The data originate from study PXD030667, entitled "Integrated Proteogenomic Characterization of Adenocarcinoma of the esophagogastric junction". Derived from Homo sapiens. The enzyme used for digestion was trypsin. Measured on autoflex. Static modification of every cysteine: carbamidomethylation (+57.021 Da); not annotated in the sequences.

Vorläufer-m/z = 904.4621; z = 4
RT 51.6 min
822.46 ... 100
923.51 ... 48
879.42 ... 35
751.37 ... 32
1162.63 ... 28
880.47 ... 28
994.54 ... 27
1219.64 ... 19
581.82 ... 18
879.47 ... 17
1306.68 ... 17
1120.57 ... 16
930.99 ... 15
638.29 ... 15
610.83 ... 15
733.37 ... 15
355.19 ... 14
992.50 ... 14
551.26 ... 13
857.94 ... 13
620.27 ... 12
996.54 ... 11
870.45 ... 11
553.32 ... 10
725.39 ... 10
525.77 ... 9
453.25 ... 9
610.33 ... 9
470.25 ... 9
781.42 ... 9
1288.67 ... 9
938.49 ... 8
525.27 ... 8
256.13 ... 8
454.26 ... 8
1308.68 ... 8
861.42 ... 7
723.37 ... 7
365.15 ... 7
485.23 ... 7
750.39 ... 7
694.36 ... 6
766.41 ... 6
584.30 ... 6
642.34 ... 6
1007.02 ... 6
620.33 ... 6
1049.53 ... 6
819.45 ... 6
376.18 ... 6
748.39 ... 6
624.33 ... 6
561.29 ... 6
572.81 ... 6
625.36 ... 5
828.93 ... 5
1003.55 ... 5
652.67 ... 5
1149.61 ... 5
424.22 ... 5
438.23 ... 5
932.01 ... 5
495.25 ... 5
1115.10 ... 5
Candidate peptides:
1. AHSSPASLQLGAVS[+79.9663]PGTLTPTGVVSGPAATPTAQHLR (98%)
Modifications: phosphorylation on S14
Chemical formula: C153H253N46O53P
Calculated mass: 3613.8254 Da
Precursor mass error: -1.7 ppm
Share of listed intensity explained: 78%
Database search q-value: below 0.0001
Protein match: Transcriptional coactivator YAP1 (YAP1, P46937)
Protein positions: 125-161
Organism: Homo sapiens
Neutral mass: 3613.819 Da
Matched peaks: 256.13 -> internal SPA; 365.15 -> b4-18; 376.18 -> b8(2+); 438.23 -> internal PAATP; 453.25 -> y8-18(2+); 454.26 -> internal PTGVV; 525.27 -> b11(2+); 525.77 -> b11(2+) isotope; 551.26 -> b6; 553.32 -> y4; 572.81 -> y11-18(2+); 581.82 -> y11(2+); 610.33 -> b13(2+); 620.27 -> b7-18; 638.29 -> b7; 694.36 -> y14-18(2+); 723.37 -> a8; 725.39 -> y6; 733.37 -> b8-18; 751.37 -> b8; 781.42 -> y16(2+); 822.46 -> y7; 828.93 -> b18-98(2+); 861.42 -> b9-18; 879.42 -> b9; 879.47 -> b19-98(2+); 880.47 -> y18(2+); 923.51 -> y8; 930.99 -> y19(2+); 992.50 -> b10; 994.54 -> y9; 1007.02 -> b22-98(2+); 1049.53 -> b11; 1115.10 -> y23(2+); 1120.57 -> b12; 1149.61 -> b25-98(2+); 1162.63 -> y11; 1219.64 -> b13; 1288.67 -> b14-98; 1306.68 -> y13